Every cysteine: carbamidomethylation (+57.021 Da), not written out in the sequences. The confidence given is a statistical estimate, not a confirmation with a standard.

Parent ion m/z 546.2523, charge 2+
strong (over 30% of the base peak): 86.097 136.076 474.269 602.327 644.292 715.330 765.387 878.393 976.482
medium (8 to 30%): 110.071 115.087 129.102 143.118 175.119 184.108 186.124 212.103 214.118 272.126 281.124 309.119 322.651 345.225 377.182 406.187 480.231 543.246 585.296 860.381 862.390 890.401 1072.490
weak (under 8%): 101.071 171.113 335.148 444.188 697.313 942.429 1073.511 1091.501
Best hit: [Carbamyl]-GLYATHACR
Match probability: 0.85
Runners-up: none close
Chemical formula: C45H70N16O14S
Monoisotopic mass: 1090.4978 Da
Precursor error: -7.1 ppm
Intensity explained: 57%
Backbone bonds with an ion: 7 of 8
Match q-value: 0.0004
Source protein: Tyrosine 3-monooxygenase (Th, P04177)
Residues: 242-250
Taxon: Rattus norvegicus
Measured neutral mass: 1090.490 Da
Order not fixed by the main ion series: G1-L2
Peaks accounted for:
ion	m/z
imm L/I	86.097
imm H	110.071
imm Y	136.076
y1	175.119
a2	186.124
b2	214.118
y4^2	272.126
y5^2	322.651
y2	335.148
b3	377.182
y3	406.187
y4	543.246
y5	644.292
y6-H2O	697.313
y6	715.330
y7-H2O	860.381
y7	878.393
precursor	1091.501

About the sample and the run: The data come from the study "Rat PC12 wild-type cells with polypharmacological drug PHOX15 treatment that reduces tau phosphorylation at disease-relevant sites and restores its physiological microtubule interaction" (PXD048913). Organism(s): Rattus norvegicus. Protease used: trypsin. MS/MS acquired on Q Exactive.